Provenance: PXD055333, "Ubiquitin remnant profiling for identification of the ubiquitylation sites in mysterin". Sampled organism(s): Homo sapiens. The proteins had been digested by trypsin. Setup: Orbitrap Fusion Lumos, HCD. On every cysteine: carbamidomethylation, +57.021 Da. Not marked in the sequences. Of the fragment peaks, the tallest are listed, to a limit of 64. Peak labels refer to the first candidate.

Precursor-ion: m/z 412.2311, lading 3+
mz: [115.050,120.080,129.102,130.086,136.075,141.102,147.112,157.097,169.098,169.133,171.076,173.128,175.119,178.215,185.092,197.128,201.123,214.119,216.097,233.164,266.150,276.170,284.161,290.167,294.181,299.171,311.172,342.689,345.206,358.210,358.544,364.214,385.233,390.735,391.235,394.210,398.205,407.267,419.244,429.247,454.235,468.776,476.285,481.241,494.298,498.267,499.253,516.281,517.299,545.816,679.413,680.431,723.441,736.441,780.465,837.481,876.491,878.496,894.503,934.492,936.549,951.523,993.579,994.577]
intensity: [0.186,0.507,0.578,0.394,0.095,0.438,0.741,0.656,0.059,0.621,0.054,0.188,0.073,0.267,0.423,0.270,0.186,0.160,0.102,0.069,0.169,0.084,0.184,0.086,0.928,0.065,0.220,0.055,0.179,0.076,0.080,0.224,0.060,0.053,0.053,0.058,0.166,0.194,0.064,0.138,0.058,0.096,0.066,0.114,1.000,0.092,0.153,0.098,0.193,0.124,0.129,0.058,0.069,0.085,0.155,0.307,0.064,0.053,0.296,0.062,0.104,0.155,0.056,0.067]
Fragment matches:
immonium F: 120.080
y1-H2O: 129.102
y1-NH3: 130.086
y1: 147.112
a2: 157.097
PV-CO internal: 169.133
SL-CO internal: 173.128
b2: 185.092
PV internal: 197.128
SL internal: 201.123
VN internal: 214.119
NT internal: 216.097
b3-H2O: 266.150
y2-H2O: 276.170
b3: 284.161
y2: 294.181
PVN internal: 311.172
b4: 398.205
y3: 407.267
y6^2+: 419.244
y4-H2O: 476.285
b5-H2O: 481.241
y4: 494.298
b5: 499.253
y5: 736.441
y6: 837.481
y7-NH3: 934.492
y7: 951.523
Sequence: SPVNTK(gg)SLFK
Conf.: 0.99
Formula: C55H91N15O17
Calculated monoisotopic mass: 1233.6717 Da
Share of listed intensity explained: 68%
Bond coverage: 8 of 9
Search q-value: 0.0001
Order not shown by the fragments: S1-P2